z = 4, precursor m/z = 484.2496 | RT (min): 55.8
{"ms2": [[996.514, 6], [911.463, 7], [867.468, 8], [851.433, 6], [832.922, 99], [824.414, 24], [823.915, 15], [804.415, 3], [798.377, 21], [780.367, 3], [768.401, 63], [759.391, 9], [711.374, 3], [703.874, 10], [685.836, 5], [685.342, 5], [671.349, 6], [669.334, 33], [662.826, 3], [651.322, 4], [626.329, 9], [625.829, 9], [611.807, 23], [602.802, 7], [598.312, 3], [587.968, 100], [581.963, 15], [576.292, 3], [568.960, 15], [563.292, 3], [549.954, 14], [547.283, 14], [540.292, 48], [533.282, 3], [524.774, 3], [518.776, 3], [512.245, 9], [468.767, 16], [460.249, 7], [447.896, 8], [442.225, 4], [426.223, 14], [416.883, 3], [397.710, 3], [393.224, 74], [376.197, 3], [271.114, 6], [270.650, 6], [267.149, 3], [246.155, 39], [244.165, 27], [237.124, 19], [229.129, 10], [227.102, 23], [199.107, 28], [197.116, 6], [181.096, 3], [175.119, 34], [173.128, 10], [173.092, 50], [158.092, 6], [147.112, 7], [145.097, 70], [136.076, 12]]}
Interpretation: ATPEERPK[+114.0429]LEEFFAR [high]
Backbone bonds with an ion: 12 of 14 | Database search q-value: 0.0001 | From protein: Glucose-6-phosphate 1-dehydrogenase X (G6pdx, Q00612) | Observed mass: 1932.969 Da | Order not shown by the fragments: A1-T2, P7-K8
Assigned peaks: 145.10 a2, 158.09 y1-NH3, 173.09 b2, 175.12 y1, 181.10 internal TP-H2O, 197.12 y3^2, 199.11 internal TP, 227.10 internal PE, 229.13 y2-NH3, 246.16 y2, 270.65 y4^2, 376.20 y3-NH3, 393.22 y3, 512.25 internal PEER, 540.29 y4, 587.97 y13^3, 625.83 y9^2, 626.33 y9^2 isotope, 651.32 y5-H2O, 669.33 y5, 703.87 y10^2, 759.39 y11-H2O^2, 768.40 y11^2, 780.37 y6-H2O, 798.38 y6, 823.92 y12-H2O^2, 824.41 y12-NH3^2, 832.92 y12^2, 851.43 internal PEERPK[+114.0429], 911.46 y7

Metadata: The sample was sourced from Mus musculus. Recorded for this sample: material: macrophages; treatment: vehicle (PBS); extract: K-ε-GG ubiquitin remnant peptide enrichment. Protease for the digest: trypsin. Mass spectrometer Q Exactive, fragmentation HCD.